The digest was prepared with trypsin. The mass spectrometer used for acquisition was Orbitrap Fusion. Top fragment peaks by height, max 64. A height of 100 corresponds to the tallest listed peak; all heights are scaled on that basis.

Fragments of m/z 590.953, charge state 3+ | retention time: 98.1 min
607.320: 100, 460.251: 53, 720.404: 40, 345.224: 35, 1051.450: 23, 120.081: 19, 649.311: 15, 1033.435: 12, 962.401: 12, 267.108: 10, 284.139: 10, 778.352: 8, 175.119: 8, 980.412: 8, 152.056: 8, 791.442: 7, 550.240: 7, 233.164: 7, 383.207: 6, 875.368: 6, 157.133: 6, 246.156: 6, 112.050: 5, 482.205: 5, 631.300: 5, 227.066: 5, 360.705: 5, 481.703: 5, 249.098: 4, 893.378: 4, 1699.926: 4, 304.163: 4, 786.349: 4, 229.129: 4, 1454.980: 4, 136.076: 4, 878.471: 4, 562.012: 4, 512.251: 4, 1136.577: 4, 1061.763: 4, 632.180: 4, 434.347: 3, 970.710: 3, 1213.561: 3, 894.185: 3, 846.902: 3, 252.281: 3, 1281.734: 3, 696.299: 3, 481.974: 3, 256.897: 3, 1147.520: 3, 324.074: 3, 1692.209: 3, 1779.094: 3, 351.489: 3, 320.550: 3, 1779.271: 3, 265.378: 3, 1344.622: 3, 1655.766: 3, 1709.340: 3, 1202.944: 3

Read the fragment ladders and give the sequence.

Since the precursor at m/z 590.953 has charge 3+, its neutral mass is 1769.837 Da.

For the y series, read from the C-terminus and start from water plus a proton (19.018):
y1 175.119: +156.101 = R
y2 246.156: +71.037 = A
y3 345.224: +99.068 = V
y4 460.251: +115.027 = D
y5 607.320: +147.069 = F
y6 720.404: +113.084 = L/I
y7 791.442: +71.038 = A
y8 878.471: +87.029 = S
Last y ion to whole peptide (MH+): 892.37 = a gap (residues unknown)

b series from the N-terminal end, starting value H+ (1.007):
b2 267.108: +266.101 = a gap that fits E + H (order open)
b4 550.240: +283.132 = a gap that fits P + W (order open)
b5 649.311: +99.071 = V
b6 778.352: +129.041 = E
b7 893.378: +115.026 = D
b8 980.412: +87.034 = S
b9 1051.450: +71.038 = A

Result: {266.101}{283.132}VEDSALFDVAR, incomplete where a mass is shown. L = Leu or Ile.

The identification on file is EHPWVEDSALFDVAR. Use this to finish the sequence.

266.101 Da is EH, whose residues add up to 266.102.
283.132 Da is PW, whose residues add up to 283.132.
Whole peptide: calculated 1769.837 Da, measured 1769.837.

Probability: 0.99
Peak annotations: {"120.081": "imm F", "175.119": "y1", "229.129": "y2-NH3", "246.156": "y2", "249.098": "b2-H2O", "267.108": "b2", "284.139": "PW internal", "304.163": "y5++", "345.224": "y3", "360.705": "y6++", "383.207": "PWV internal", "460.251": "y4", "481.703": "b8-H2O++", "482.205": "b8-H2O++ 13C", "512.251": "PWVE internal", "550.240": "b4", "607.320": "y5", "631.300": "b5-H2O", "649.311": "b5", "720.404": "y6", "778.352": "b6", "791.442": "y7", "875.368": "b7-H2O", "878.471": "y8", "893.378": "b7", "962.401": "b8-H2O", "980.412": "b8", "1033.435": "b9-H2O", "1051.450": "b9"}